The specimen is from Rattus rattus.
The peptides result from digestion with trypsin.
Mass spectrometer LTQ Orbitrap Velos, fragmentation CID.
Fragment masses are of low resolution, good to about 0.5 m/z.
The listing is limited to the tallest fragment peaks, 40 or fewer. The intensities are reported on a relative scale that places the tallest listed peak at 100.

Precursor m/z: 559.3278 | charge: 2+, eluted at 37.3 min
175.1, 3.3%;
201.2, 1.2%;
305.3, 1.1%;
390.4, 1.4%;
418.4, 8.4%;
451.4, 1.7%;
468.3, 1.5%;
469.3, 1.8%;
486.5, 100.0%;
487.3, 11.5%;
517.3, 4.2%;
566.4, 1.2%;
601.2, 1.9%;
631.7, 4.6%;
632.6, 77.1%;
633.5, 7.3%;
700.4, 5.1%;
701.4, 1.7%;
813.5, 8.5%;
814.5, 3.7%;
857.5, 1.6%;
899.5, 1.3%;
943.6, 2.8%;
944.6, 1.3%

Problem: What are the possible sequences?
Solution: [iTRAQ8plex]-LVDPVDR
Estimated confidence: very strong
Other contenders: none close

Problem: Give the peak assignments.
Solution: y1 175.1 | y4 486.5 | y6 700.4 | b1 418.4 | b2 517.3 | b3 632.6 | b6 943.6 | b3 iso1 633.5 | y6 iso1 701.4 | b6 iso1 944.6

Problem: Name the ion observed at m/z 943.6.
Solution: The ion b6 accounts for m/z 943.6: the first 6 residues (LVDPVD), charge 1+.

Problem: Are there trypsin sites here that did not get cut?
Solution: The peptide contains none.